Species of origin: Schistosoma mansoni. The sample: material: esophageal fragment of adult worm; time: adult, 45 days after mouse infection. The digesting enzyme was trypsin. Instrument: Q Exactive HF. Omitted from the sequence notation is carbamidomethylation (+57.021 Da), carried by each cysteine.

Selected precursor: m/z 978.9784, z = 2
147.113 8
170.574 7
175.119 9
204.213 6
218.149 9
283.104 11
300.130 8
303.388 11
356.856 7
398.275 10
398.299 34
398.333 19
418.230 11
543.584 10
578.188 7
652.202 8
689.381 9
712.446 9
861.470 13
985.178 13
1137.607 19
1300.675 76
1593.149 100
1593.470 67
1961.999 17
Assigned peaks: {"y1 +K": 147.113, "y2 +A": 218.149, "y4 +AE": 418.230, "y7 +ASI": 689.381, "y9 +TA": 861.470, "y11 +YL": 1137.607, "y12 +Y": 1300.675, "b3 +NGQ": 300.130, "b3-NH3": 283.104}
Sequences that fit: {"NGQEDIYYLTAASIAEAK": "strong"}
Formula: C86H133N21O31
Precursor mass error: -2.8 ppm
Bonds covered: 8 of 17
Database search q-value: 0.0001
Neutral mass: 1955.942 Da